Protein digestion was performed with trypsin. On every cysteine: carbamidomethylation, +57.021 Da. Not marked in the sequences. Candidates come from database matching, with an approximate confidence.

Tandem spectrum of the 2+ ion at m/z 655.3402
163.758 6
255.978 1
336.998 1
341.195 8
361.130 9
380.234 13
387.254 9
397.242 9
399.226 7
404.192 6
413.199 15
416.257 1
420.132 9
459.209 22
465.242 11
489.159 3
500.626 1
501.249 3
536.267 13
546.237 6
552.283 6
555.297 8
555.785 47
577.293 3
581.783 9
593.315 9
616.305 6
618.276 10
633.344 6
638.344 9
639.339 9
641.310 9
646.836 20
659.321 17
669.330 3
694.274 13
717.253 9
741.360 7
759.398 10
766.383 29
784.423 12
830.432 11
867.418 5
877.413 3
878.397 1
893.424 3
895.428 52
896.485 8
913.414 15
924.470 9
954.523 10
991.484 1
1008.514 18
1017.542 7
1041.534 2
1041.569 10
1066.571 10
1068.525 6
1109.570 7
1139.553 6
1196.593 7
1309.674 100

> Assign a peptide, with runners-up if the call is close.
{"SLTLEDVPNHGK": "99%"}

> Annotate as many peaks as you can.
mz,ion
341.195,y3
397.242,b4-H2O
459.209,TLED internal
552.283,y5
641.310,b6-H2O
646.836,precursor-NH3(2+)
659.321,b6
766.383,y7
877.413,y8-H2O
878.397,y8-NH3
895.428,y8
991.484,y9-NH3
1008.514,y9
1109.570,y10
1309.674,precursor

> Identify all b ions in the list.
b6.